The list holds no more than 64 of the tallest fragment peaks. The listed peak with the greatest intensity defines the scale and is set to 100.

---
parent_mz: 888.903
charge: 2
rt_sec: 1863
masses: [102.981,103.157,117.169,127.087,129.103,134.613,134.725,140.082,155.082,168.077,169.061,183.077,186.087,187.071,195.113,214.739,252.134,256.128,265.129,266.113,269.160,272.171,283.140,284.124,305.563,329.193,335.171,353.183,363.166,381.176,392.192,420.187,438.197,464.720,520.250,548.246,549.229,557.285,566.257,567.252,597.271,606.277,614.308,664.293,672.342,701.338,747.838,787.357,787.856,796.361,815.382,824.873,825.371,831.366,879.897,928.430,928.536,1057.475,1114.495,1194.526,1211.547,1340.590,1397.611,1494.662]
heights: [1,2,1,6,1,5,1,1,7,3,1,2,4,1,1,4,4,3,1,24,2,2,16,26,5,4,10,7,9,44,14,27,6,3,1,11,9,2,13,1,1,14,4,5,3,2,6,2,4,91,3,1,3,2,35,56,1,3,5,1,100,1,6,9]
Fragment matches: 272.17 y2 +PR; 329.19 y3 +G; 557.29 y5 +PM; 614.31 y6 +G; 701.34 y7 +S; 815.38 y9 +GG; 928.43 y10 +P(+15.99); 464.72 y10(2+); 1057.48 y11 +E; 1114.50 y12 +G; 1211.55 y13 +P; 606.28 y13(2+); 1340.59 y14 +E; 1397.61 y15 +G; 1494.66 y16 +P; 747.84 y16(2+); 796.36 y17(2+) +P; 824.87 y18(2+) +G; 186.09 b2 +QG; 283.14 b3 +P; 566.26 b6 +PGE; 1194.53 y13-NH3; 787.36 y17-H2O(2+); 787.86 y17-NH3(2+); 168.08 b2-H2O; 169.06 b2-NH3; 265.13 b3-H2O; 266.11 b3-NH3; 363.17 b4-NH3; 420.19 b5-NH3; 548.25 b6-H2O; 549.23 b6-NH3; 831.37 b9-H2O; 879.90 precursor-H2O(2+); 127.09 int GP-CO; 155.08 int GP; 187.07 int GE; 195.11 int PP; 252.13 int GPP; 284.12 int PGE; 381.18 int PPGE; 438.20 int PGEPG
Candidate: QGPPGEPGEP(+15.99)GGSGPMGPR
Est. probability: 99%
Not ruled out: none found
Modifications: oxidation on P10
Chemical formula: C73H113N23O27S
Theoretical neutral mass: 1775.7897 Da
Intensity explained: 88%
Cleavages seen: 15 of 18
Cleavage: one end was not made by the enzyme

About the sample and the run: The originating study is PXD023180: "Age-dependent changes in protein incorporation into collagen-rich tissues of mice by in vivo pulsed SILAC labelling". The biological material was derived from Mus musculus. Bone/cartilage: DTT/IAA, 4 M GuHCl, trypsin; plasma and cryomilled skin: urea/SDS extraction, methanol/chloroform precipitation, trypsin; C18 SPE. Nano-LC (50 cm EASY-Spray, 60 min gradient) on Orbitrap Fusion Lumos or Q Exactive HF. Proteolysis was carried out with trypsin. The fragments were produced by HCD.